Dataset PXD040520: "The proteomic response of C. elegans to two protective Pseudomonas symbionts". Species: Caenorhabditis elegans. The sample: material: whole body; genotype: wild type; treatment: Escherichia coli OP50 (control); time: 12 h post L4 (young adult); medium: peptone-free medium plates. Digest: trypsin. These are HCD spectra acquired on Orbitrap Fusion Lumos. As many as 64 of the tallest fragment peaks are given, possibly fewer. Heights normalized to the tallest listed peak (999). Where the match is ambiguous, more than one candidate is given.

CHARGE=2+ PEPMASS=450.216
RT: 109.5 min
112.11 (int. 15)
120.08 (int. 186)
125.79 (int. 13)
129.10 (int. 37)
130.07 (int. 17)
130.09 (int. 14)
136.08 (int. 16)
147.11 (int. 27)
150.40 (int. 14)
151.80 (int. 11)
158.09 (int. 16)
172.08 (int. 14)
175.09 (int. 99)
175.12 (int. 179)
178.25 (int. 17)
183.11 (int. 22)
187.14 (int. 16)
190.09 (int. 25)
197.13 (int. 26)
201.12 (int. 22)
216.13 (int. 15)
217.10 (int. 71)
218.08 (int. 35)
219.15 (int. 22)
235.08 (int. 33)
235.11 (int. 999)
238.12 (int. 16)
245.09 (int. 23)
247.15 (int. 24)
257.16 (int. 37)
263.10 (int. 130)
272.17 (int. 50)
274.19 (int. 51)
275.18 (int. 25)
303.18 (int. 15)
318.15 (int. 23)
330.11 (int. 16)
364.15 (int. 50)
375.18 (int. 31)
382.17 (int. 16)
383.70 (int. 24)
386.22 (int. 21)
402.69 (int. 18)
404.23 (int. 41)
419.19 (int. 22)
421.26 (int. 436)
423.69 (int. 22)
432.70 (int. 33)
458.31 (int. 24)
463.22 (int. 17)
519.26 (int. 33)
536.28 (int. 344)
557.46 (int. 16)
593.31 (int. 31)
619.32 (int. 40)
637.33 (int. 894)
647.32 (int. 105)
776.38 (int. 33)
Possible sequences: {"DFTDFVR": "98%"}
PTMs: none
Explained intensity: 77%
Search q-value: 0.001
Protein's organism: Caenorhabditis elegans
Precursor neutral mass: 898.417 Da
Order not fixed by the main ion series: D1-F2
Peak identities: imm. F at 120.08, y1-17 at 158.09, y1 at 175.12, FV-28 internal at 219.15, a2 at 235.11, b2-18 at 245.09, FV internal at 247.15, y2-17 at 257.16, b2 at 263.10, y2 at 274.19, b3 at 364.15, y6-18(2+) at 383.70, y3-17 at 404.23, y3 at 421.26, TDFV internal at 463.22, y4-17 at 519.26, y4 at 536.28, y5-18 at 619.32, y5 at 637.33